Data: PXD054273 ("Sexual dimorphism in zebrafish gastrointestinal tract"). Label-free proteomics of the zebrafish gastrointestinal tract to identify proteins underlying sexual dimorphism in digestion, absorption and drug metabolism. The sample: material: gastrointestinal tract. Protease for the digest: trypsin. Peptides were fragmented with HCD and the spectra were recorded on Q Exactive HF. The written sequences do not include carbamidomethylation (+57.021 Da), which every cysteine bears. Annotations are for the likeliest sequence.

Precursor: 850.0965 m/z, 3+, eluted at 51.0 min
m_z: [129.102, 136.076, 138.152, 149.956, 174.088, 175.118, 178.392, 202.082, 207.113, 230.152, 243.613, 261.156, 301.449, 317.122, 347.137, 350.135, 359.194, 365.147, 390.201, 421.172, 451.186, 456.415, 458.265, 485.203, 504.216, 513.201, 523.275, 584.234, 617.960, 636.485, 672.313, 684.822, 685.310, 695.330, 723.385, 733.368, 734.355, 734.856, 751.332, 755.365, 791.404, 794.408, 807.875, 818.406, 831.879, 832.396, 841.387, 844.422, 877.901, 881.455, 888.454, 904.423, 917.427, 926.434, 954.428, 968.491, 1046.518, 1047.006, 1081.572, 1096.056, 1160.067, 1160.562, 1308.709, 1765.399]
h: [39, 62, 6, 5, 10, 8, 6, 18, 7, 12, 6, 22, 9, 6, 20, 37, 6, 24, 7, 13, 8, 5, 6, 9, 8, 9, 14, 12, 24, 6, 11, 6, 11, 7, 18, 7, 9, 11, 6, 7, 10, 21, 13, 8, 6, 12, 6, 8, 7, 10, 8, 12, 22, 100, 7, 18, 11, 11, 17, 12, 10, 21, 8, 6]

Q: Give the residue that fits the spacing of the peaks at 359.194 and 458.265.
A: The residue mass of valine (V) is 99.068, which matches the gap of 99.071.

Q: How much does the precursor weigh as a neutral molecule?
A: 2547.268 Da, found by subtracting 1.00728 from the m/z and multiplying the difference by 3.

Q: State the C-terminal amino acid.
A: The residue is arginine (R).

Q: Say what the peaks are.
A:
ion	m/z
y1+ +R	175.12
y4+ +PNH	523.28
y6+ +SL	723.39
y8+ +SA	881.46
y9+ +S	968.49
y10+ +L	1081.57
y12+ +QV	1308.71
y16++	888.45
y20++	1160.07
b2+ +TK	230.15
b3+ +E	359.19
b4+ +V	458.27
b8+	1046.52
b11++ +GHQ	684.82
b12++ +V	734.36
b6-H2O+	755.37
parent-NH3+++	844.42
b12++ isotope	734.86
y20++ isotope	1160.56

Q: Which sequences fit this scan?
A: TKEVEWICGHQVLSSASLPNHR (confidence 0.99)

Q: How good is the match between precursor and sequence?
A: Calc. m/z 850.0957, error +1.0 ppm.